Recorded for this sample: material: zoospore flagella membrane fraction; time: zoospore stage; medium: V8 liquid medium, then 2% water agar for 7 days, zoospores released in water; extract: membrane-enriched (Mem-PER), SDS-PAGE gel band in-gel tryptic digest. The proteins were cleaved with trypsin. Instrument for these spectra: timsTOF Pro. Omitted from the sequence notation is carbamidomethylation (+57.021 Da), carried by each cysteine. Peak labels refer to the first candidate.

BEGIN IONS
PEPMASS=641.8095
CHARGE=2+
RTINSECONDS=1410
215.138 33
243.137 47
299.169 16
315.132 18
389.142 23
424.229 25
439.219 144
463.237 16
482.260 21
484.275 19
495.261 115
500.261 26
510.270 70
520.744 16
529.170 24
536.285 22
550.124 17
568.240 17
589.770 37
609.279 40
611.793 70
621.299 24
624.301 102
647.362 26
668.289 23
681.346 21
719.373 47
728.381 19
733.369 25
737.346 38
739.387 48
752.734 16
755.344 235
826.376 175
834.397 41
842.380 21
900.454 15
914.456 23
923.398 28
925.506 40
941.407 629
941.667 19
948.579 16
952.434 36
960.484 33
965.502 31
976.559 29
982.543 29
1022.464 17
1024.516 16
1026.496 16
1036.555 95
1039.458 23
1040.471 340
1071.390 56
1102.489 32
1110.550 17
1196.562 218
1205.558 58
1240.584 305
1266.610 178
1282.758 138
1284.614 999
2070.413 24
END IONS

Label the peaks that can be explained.
424.229: y3
495.261: y4
624.301: y5
755.344: y6
826.376: y7
941.407: y8
1040.471: y9
520.744: y9^2
243.137: b2
737.346: y6-18
923.398: y8-18
1022.464: y9-18
439.219: b4-18
215.138: a2
315.132: int EAN

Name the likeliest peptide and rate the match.
* ELVDAMEANYK, 0.99

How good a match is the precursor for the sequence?
The deviation from the calculated m/z of 641.8028 is +10.4 ppm.

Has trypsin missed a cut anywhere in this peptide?
There are none.

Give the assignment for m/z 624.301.
The ion y5 gives the peak at m/z 624.301; it corresponds to the last 5 residues (EANYK), charge 1+.

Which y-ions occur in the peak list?
y3, y4, y5, y6, y7, y8 and y9.